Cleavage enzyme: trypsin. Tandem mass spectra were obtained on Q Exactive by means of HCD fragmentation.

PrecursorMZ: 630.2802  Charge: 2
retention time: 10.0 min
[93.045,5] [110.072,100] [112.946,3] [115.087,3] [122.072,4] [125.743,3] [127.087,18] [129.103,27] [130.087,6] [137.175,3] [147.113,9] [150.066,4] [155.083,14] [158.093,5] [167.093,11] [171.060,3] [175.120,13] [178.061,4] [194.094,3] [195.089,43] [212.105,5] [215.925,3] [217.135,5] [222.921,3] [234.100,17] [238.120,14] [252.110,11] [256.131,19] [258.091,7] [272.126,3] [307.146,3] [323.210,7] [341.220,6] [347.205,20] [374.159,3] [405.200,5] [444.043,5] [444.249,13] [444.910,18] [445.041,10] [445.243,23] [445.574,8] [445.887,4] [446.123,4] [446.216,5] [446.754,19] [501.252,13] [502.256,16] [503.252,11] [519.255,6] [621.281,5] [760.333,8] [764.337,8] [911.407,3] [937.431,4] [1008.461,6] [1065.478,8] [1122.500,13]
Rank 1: HGGPFC[+71.0371]AGDATR [0.75]; or something else [0.25]
Neutral mass: 1258.546 Da
Identified fragments:
* 110.07 = immonium H
* 127.09 = int(GP-CO)
* 155.08 = int(GP)
* 158.09 = y1-NH3
* 167.09 = a2
* 175.12 = y1
* 195.09 = b2
* 212.11 = int(GGP)
* 234.10 = b3-H2O
* 252.11 = b3
* 347.21 = y3
* 374.16 = y7-NH3^2
* 519.26 = y5
* 621.28 = prec-H2O^2
* 764.34 = y7
* 911.41 = y8
* 1008.46 = y9
* 1065.48 = y10
* 1122.50 = y11